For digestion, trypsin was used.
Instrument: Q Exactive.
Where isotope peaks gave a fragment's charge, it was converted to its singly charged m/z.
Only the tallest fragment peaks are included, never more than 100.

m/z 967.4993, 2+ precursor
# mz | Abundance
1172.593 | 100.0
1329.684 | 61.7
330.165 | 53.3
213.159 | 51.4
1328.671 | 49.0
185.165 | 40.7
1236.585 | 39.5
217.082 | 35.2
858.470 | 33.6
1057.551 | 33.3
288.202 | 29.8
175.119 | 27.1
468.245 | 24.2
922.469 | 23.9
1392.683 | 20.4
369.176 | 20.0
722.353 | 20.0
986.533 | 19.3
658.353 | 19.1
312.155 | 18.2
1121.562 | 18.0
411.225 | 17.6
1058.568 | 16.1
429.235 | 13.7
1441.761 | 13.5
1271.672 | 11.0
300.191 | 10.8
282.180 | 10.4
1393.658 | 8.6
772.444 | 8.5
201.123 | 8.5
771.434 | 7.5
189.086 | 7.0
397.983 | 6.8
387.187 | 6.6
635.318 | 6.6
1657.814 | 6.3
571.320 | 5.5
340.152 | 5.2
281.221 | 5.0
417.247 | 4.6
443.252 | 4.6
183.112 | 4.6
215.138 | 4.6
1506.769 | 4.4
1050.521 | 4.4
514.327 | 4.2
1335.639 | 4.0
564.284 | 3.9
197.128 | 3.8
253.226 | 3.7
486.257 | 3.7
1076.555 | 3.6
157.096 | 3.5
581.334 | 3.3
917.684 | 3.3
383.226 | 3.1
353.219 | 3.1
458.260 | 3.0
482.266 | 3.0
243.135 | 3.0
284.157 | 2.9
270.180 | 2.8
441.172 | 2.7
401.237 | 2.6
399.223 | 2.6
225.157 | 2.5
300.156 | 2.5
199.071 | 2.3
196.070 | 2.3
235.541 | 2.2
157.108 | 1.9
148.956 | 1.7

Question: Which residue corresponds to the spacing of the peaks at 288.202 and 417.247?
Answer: The gap comes to 129.045. The residue that fits is glutamate (E), residue mass 129.043.

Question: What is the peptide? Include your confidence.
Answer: VLSELGVDAQSLSAM(ox)EIR
ID confidence: 99%

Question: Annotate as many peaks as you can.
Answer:
175.119,y1
288.202,y2
417.247,y3
564.284,y4
635.318,y5
722.353,y6
922.469,y8
1050.521,y9
1121.562,y10
1236.585,y11
1335.639,y12
1392.683,y13
213.159,b2
300.191,b3
429.235,b4
157.108,y1-H2O
571.320,y5-CH4SO
658.353,y6-CH4SO
771.434,y7-CH4SO
858.470,y8-CH4SO
1172.593,y11-CH4SO
1441.761,y14-CH4SO
282.180,b3-H2O
411.225,b4-H2O
581.334,b6-H2O
185.165,a2
401.237,a4
270.180,internal LGV
300.156,internal ELG
312.155,internal LSE-H2O
330.165,internal LSE
387.187,internal SELG
399.223,internal ELGV
443.252,internal LSEL

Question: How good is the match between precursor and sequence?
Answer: A theoretical m/z of 967.4986 puts the error at +0.7 ppm.

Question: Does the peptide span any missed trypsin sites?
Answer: Zero.